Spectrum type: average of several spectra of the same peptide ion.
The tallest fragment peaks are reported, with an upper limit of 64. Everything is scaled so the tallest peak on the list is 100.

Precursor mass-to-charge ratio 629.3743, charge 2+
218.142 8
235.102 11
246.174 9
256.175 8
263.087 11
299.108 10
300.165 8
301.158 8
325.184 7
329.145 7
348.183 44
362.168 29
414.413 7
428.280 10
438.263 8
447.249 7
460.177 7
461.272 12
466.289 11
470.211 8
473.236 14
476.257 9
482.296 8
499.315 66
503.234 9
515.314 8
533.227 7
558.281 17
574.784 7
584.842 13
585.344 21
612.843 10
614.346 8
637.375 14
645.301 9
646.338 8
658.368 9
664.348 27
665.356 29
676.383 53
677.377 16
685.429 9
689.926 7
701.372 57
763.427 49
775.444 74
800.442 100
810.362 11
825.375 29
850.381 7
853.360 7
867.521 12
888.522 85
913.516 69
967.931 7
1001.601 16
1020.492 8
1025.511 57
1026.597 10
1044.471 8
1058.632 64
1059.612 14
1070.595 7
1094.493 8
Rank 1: AQGILVSLTEVK, probability 99%
Molecular formula: C56H100N14O18
Calculated mass: 1256.7340 Da
Share of listed intensity explained: 28%
Cleavages seen: 7 of 11
Residues the ladder does not order: A1-Q2, S7-L8, T9-E10, V11-K12
Peak assignments: 246.174 y2; 476.257 y4; 676.383 y6; 775.444 y7; 888.522 y8; 1001.601 y9; 1058.632 y10; 658.368 y6-18; 584.842 y11-18^2; 585.344 y11-17^2; 677.377 y6 isotope

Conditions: Biological source: Zea mays. MS2 fragmentation method: CID.